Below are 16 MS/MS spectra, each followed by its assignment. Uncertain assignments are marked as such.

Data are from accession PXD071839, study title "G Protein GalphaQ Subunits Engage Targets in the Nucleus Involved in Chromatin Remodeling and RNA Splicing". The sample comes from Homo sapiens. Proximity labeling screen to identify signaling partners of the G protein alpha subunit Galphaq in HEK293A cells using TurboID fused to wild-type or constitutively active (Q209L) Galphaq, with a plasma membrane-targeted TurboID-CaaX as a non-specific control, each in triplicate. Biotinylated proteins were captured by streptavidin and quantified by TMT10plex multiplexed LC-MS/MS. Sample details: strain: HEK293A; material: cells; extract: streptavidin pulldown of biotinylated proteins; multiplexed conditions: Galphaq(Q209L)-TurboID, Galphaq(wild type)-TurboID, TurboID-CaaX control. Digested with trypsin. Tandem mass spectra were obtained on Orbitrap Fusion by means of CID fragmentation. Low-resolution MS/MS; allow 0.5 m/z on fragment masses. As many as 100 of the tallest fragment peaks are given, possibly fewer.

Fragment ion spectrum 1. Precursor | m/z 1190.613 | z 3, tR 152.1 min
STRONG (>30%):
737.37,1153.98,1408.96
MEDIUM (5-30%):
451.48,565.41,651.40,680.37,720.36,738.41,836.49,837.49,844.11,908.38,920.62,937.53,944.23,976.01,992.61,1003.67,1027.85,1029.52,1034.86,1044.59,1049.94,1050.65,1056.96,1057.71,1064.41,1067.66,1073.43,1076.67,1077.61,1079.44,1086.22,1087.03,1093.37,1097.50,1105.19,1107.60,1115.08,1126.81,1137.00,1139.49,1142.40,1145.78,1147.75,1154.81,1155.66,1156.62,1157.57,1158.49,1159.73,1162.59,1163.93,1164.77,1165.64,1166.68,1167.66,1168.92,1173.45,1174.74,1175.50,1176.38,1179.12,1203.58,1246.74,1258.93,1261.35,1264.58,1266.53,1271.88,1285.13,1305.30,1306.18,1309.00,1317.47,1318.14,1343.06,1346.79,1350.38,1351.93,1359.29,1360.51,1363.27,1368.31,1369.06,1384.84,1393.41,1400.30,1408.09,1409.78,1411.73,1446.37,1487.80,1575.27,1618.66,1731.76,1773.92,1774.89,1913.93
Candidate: no reliable match

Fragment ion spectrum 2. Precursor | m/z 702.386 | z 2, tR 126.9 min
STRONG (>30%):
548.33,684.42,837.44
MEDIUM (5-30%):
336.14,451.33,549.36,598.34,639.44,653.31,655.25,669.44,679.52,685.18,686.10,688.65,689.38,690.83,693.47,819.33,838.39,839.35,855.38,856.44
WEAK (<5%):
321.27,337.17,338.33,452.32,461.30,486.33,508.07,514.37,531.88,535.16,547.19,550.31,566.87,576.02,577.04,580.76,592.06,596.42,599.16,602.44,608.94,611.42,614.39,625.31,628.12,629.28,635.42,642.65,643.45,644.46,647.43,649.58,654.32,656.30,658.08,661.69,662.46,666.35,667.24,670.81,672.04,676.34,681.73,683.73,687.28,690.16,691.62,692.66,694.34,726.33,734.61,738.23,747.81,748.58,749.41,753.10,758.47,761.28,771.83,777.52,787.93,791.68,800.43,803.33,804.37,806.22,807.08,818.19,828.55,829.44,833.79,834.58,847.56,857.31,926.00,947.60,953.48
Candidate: no peptide assigned

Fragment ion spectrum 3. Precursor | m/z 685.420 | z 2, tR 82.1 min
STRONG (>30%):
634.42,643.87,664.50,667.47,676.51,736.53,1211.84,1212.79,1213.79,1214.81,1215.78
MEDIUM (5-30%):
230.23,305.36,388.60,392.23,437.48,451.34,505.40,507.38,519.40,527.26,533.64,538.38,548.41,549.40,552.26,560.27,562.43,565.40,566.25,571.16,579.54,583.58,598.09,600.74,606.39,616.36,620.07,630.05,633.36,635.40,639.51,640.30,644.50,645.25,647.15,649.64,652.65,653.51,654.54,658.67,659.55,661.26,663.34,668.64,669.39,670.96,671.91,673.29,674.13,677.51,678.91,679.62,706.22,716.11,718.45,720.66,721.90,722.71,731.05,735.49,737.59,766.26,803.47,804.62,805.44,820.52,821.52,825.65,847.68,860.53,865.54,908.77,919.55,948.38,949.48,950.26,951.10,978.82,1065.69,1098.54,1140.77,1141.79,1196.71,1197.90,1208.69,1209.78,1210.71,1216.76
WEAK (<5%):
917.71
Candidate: [TMTpro]-SLEPTSK[TMTpro] - 85%; or none of these - 15%
Mods: a TMTpro tag on the N-terminus and a TMTpro tag on K7
Cleavages seen: 6 of 6
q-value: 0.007
Organism: Homo sapiens
Peak assignments: b1 392.23, y1 451.34, b2 505.40, y2 538.38, a3 606.39, b3-18 616.36, b3 634.42, b3 M+1 635.40, y3 639.51, precursor-18^2 676.51, y4-18 718.45, y4 736.53, y4 M+1 737.59, y5 865.54, b6 919.55, y6 978.82

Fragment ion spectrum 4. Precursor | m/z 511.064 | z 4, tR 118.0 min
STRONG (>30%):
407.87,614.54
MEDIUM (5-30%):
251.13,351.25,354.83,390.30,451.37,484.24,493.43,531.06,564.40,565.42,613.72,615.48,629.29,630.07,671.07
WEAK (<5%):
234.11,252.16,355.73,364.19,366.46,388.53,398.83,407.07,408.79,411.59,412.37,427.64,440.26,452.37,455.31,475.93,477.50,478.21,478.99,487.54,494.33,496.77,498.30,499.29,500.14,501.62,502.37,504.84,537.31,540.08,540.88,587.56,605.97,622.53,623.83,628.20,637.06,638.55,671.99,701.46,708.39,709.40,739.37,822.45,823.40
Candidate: none found

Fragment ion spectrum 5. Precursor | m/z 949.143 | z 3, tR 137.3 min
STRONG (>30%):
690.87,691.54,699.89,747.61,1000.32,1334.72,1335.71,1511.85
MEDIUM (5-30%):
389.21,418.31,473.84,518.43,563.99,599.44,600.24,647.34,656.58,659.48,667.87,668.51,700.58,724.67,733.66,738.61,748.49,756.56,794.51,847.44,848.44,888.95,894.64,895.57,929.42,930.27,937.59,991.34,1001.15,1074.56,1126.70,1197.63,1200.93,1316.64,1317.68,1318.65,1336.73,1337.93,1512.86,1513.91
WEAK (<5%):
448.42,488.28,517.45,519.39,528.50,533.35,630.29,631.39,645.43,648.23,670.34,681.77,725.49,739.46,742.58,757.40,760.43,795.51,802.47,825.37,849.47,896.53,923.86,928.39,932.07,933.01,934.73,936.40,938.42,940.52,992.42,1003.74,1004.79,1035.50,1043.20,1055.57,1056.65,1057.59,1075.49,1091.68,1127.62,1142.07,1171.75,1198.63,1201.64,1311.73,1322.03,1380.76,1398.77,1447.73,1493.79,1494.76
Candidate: unassigned

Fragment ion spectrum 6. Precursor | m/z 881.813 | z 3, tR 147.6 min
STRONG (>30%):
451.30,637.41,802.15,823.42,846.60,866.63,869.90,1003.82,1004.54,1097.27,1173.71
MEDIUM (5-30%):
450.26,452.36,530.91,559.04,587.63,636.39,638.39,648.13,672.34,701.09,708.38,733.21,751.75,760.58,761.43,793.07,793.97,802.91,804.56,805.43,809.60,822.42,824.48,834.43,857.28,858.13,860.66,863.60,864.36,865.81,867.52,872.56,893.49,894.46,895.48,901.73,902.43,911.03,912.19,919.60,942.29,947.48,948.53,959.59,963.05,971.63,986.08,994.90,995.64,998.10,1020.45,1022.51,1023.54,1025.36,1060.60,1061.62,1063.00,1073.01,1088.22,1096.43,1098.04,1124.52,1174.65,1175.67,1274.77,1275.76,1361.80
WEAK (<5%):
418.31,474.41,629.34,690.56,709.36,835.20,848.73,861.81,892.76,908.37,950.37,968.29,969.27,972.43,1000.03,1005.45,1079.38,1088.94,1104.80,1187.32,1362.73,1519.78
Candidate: not identified

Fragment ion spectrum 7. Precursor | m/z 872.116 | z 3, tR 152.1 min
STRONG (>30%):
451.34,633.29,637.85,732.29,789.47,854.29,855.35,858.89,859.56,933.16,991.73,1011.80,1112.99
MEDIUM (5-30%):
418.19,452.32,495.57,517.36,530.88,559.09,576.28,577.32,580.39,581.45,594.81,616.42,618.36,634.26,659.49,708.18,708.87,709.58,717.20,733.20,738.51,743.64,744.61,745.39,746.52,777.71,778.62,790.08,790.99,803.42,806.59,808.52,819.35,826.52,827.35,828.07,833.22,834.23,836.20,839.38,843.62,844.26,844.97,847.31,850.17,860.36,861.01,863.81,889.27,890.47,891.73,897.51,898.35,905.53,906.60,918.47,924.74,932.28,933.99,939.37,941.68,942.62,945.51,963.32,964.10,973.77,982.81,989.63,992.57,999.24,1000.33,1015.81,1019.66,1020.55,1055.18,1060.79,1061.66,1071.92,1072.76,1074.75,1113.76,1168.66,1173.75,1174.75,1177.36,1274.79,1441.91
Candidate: no confident match

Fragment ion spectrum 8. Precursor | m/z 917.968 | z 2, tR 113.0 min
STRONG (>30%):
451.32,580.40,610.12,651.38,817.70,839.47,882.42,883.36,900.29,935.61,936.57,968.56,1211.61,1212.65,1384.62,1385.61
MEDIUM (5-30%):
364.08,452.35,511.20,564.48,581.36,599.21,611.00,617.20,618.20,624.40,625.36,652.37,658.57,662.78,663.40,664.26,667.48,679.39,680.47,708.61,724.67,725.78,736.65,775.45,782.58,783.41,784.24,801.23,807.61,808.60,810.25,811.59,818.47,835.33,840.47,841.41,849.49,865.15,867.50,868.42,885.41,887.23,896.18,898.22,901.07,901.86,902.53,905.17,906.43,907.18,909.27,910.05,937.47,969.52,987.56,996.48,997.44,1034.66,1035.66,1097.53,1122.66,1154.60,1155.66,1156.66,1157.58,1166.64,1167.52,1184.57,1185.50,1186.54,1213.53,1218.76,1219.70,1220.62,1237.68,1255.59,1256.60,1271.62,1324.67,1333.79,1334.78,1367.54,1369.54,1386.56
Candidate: no reliable match

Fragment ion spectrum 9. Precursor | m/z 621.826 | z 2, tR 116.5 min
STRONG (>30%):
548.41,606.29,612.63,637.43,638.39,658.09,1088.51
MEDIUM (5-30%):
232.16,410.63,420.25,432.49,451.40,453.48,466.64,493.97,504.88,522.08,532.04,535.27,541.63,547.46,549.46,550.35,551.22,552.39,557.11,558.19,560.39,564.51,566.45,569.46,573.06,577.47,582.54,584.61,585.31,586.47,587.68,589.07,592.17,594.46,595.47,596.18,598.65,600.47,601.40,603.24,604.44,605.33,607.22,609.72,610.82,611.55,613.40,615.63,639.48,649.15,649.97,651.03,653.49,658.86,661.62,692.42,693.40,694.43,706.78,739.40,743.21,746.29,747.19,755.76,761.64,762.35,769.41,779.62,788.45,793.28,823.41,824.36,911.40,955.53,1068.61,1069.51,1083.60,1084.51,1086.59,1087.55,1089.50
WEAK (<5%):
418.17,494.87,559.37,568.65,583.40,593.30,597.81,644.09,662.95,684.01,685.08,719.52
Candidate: [TMTpro]-DADYWLR - 35%; or none of these - 65%
Peak assignments: b1 420.25, b3 606.29, b3 M+1 607.22, precursor-18^2 612.63, y4 637.43, y4 M+1 638.39, b4 769.41, y6 823.41, b5 955.53, b6 1068.61, b6 M+1 1069.51

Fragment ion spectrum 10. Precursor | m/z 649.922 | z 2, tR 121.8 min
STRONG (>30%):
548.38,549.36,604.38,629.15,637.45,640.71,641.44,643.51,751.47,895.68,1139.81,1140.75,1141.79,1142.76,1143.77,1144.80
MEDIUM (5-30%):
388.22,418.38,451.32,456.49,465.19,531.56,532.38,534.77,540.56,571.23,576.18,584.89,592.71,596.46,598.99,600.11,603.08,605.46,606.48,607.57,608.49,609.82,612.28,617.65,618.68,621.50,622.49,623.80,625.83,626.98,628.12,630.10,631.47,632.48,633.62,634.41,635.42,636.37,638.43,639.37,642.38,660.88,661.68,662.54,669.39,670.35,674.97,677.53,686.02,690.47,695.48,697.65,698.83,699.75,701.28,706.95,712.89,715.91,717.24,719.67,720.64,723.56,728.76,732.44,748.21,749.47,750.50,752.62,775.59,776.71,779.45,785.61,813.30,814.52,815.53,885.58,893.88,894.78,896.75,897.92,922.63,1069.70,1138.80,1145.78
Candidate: unassigned

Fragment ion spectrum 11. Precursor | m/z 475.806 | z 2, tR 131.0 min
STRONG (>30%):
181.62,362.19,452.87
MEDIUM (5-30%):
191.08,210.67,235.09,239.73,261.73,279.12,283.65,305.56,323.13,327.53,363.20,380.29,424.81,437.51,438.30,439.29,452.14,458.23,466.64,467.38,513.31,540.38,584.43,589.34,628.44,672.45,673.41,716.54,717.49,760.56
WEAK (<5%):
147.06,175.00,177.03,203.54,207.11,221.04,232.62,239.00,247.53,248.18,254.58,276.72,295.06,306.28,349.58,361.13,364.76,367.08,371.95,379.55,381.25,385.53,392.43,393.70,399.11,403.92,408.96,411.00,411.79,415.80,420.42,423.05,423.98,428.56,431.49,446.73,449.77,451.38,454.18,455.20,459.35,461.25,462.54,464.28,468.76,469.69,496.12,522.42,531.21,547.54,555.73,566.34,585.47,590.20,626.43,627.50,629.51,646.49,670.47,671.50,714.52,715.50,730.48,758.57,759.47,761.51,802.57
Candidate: unidentified

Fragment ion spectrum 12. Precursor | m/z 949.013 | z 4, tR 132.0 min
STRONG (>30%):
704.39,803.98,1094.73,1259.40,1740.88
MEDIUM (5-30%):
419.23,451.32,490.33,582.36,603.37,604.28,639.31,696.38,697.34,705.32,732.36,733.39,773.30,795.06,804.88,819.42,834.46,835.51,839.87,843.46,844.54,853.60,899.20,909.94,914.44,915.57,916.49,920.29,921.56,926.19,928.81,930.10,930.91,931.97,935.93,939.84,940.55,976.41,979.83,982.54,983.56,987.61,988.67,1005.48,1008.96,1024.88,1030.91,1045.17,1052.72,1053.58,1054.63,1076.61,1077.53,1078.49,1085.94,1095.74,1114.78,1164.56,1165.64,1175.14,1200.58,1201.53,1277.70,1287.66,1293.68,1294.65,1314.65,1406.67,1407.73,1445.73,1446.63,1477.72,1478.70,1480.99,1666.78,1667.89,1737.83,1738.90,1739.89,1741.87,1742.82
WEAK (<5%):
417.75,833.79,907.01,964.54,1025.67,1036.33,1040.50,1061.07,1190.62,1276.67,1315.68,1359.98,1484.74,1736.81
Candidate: no reliable match

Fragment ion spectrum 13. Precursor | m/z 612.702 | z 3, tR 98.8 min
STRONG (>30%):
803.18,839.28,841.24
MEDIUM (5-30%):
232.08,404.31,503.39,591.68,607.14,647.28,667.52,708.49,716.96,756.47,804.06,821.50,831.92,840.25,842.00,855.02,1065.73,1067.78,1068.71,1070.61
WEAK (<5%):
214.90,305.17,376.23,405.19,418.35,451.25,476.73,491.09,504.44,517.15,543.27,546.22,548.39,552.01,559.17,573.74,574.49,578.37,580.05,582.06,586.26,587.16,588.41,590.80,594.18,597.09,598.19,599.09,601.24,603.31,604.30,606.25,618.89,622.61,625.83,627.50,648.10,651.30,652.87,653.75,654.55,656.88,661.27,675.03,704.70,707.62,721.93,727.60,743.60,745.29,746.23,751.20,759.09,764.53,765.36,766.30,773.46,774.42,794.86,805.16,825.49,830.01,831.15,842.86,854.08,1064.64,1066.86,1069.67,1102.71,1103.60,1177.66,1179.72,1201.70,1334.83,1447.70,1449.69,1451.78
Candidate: [TMTpro]-VVPGGK[TMTpro]FPVDGR - 95%
Mods: a TMTpro tag on the N-terminus and a TMTpro tag on K6
Cleavages seen: 5 of 11
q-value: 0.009
Organism: Homo sapiens
Peak assignments: y2 232.08, a1 376.23, b1 404.31, b1 M+1 405.19, b2 503.39, b2 M+1 504.44, y5 543.27, y9^2 618.89, y10^2 667.52, y11^2 716.96, b10^2 803.18

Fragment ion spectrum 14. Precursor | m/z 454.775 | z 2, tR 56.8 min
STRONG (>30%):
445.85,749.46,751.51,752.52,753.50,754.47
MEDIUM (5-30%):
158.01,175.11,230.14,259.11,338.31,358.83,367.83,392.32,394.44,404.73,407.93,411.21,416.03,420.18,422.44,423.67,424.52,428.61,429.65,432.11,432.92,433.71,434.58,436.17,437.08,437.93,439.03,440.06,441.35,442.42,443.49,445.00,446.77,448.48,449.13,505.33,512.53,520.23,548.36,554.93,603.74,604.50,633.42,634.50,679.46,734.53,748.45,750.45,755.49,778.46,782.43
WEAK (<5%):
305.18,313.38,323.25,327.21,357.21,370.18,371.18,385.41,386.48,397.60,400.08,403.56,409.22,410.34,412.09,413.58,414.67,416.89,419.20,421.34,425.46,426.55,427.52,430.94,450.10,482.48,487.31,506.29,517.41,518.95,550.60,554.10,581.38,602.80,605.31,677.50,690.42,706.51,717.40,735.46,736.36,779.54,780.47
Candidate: not identified

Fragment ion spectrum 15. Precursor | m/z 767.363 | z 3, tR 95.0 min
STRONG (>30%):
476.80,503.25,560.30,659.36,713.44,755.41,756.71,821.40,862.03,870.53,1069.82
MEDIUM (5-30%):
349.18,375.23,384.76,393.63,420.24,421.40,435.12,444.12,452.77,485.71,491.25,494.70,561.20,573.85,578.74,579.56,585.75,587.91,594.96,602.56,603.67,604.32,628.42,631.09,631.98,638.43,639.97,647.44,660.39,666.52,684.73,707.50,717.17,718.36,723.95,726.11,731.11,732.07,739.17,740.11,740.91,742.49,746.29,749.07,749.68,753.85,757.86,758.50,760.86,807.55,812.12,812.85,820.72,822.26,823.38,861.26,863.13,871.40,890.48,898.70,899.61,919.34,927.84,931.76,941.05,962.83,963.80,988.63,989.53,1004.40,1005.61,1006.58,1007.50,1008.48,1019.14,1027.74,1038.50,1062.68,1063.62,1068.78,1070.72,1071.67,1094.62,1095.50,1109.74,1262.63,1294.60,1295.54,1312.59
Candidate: none found

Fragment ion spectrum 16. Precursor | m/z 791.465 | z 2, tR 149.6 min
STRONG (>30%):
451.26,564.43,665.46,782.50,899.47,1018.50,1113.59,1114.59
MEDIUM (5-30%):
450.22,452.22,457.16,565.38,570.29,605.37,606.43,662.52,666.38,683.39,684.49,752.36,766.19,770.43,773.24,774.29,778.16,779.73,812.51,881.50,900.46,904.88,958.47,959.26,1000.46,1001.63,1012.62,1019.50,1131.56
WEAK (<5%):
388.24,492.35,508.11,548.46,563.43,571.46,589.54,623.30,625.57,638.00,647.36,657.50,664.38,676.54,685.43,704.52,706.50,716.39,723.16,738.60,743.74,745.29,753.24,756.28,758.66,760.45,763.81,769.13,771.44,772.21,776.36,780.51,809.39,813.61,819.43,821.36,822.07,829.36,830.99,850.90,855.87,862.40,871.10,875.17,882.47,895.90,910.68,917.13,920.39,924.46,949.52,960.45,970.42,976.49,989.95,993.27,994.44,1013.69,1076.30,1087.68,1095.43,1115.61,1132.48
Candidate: [TMTpro]-QLHM[Oxidation]STLK[TMTpro] - 45%; or none of these - 55%
Peak assignments: y5^2 or b5-18^2 450.22, y1 451.26, y1 M+1 452.22, y2 564.43, y2 M+1 565.38, y3 665.46, b3 683.39, b3 M+1 684.49, y4 752.36, y4 M+1 753.24, precursor-18^2 782.50, b4-18 812.51, b4-18 M+1 813.61, y5-18 881.50, y5 899.47, b6-18 1000.46, b6-18 M+1 1001.63, b6 1018.50, b7-18 1113.59, b7-18 M+1 1114.59, b7 1131.56, b7 M+1 1132.48